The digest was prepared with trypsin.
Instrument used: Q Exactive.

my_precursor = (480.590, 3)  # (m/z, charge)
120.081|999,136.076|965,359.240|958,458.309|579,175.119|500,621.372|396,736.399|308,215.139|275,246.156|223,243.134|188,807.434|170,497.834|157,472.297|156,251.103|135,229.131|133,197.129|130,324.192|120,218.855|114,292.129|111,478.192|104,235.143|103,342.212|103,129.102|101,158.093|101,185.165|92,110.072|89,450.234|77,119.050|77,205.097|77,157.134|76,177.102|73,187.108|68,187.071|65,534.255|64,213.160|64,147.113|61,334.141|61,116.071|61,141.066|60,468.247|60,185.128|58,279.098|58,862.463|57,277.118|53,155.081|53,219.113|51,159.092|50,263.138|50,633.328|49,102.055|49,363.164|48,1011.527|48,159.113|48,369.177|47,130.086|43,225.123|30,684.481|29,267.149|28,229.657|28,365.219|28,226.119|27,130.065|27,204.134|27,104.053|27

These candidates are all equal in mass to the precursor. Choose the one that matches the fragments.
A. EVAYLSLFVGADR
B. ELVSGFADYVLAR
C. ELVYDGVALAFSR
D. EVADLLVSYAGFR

B - ELVSGFADYVLAR. Series b and y, matched ions: 1 for A, 11 for B, 3 for C and 1 for D.

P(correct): 0.99
Assigned peaks: a1 (102.06), imm. F (120.08), imm. Y (136.08), internal LA-28 (157.13), y1-17 (158.09), internal VS-28 (159.11), y1 (175.12), internal GF-28 (177.10), internal LA (185.13), internal LV-28 (185.17), internal AD (187.07), internal VS (187.11), internal GF (205.10), internal LV (213.16), a2 (215.14), internal FA (219.11), b2-18 (225.12), y2-17 (229.13), y4^2+ (229.66), internal YV-28 (235.14), b2 (243.13), y2 (246.16), internal DY-28 (251.10), internal YV (263.14), internal DY (279.10), internal SGF (292.13), b3-18 (324.19), internal FAD (334.14), y3-17 (342.21), y3 (359.24), internal SGFA (363.16), y4 (458.31), b5-18 (468.25), y5 (621.37), b6 (633.33), y6 (736.40), y7 (807.43), y9 (1011.53)